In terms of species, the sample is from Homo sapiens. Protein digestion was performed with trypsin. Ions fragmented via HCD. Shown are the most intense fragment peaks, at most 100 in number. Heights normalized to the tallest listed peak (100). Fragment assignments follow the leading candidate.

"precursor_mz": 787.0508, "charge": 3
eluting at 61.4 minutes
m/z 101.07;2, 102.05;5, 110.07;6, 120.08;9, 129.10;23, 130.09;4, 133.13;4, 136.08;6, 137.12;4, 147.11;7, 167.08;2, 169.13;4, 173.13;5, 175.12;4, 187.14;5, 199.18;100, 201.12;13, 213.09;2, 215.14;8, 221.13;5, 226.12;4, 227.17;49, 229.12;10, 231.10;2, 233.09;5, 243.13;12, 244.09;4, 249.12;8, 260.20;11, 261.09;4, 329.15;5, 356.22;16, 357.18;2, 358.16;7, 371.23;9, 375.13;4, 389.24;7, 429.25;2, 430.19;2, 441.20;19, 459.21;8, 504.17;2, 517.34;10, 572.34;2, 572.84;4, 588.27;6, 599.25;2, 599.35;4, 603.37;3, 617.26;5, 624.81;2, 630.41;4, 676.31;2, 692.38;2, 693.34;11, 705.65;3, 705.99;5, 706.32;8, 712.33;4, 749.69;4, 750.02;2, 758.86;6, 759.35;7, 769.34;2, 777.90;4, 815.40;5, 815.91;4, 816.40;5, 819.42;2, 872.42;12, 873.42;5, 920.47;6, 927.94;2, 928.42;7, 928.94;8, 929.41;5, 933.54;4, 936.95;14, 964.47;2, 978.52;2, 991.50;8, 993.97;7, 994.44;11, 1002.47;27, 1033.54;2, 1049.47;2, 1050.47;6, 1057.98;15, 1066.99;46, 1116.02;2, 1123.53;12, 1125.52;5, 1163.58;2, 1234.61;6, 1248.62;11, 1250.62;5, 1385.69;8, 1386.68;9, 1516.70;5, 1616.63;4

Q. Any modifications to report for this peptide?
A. Yes. Modification entry: carbamidomethylation on C13.

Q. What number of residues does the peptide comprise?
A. Residue count: 19.

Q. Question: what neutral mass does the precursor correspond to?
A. Take the m/z, subtract 1.00728, multiply what remains by 3, and you get 2358.131 Da.

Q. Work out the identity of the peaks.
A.
mz,ion
147.11,y1
260.20,y2
389.24,y3
517.34,y4
630.41,y5
1033.54,y8
1248.62,y10
624.81,y10++
1385.69,y11
693.34,y11++
1516.70,y12
758.86,y12++
815.40,y13++
872.42,y14++
936.95,y15++
1002.47,y16++
1066.99,y17++
1123.53,y18++
227.17,b2
356.22,b3
1050.47,b17++
129.10,y1-H2O
130.09,y1-NH3
371.23,y3-H2O
927.94,y15-H2O++
928.42,y15-NH3++
993.97,y16-NH3++
1057.98,y17-H2O++
712.33,b6-H2O
199.18,a2
215.14,internal-LE-CO
233.09,internal-EM-CO
243.13,internal-LE
244.09,internal-EN
261.09,internal-EM
357.18,internal-ENI
375.13,internal-MEN
504.17,internal-EMEN
101.07,Q immonium
102.05,E immonium
110.07,H immonium
1386.68,y11 13C

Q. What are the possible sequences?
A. LLEMENIMHSQNC[+57.0215]EIKELK - 99%

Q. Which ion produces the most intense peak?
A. m/z 199.18: a2, the first 2 residues (LL), charge 1+, minus CO.

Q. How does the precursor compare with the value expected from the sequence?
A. Theoretical m/z = 787.0533, thus error = -3.2 ppm.